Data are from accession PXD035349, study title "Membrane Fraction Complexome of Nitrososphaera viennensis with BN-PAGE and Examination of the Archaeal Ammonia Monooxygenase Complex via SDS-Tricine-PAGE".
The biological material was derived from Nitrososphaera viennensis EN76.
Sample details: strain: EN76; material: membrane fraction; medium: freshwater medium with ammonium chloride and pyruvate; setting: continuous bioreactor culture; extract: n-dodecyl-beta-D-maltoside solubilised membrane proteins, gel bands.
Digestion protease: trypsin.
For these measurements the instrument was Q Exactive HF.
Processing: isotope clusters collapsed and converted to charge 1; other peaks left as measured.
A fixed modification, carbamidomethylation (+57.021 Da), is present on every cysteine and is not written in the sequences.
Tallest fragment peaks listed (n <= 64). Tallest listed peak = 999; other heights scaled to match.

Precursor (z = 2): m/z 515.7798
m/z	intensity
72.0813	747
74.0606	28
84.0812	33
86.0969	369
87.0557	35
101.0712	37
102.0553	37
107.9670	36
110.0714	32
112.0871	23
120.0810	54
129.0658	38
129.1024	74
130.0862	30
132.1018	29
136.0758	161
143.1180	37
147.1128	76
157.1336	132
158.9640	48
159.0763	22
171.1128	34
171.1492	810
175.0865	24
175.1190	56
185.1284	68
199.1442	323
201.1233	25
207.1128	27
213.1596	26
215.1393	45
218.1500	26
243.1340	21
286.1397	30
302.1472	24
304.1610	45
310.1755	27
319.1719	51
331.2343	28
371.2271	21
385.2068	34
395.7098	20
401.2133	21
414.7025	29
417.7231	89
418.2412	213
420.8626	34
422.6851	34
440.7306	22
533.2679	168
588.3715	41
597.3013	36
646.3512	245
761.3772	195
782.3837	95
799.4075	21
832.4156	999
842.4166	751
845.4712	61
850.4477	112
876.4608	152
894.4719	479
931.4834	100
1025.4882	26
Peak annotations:
m/z 175.1190: y(1)
m/z 319.1719: y(3)
m/z 418.2412: y(4)
m/z 533.2679: y(5)
m/z 646.3512: y(6)
m/z 761.3772: y(7)
m/z 832.4156: y(8)
m/z 931.4834: y(9)
m/z 199.1442: b(2)
m/z 385.2068: b(4)
m/z 302.1472: y(3)-17
m/z 401.2133: y(4)-17
m/z 171.1492: a(2)
m/z 143.1180: internal VA-28
m/z 171.1128: internal VA
m/z 286.1397: internal VAD
m/z 72.0813: Imm-V
m/z 86.0969: Imm-L/I
m/z 112.0871: Imm-R-17
Candidate peptides:
1. VVADIDVGSR: 0.99
PTMs: none; Monoisotopic mass: 1029.5455 Da; Error: -0.4 ppm; Bond coverage: 8 of 9; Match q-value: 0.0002; Protein: YncE family protein (NVIE_026000, A0A060HTW1); Position in protein: 165-174; Protein's organism: Nitrososphaera viennensis; Observed mass: 1029.545 Da; Stretches of unproven order: G8-S9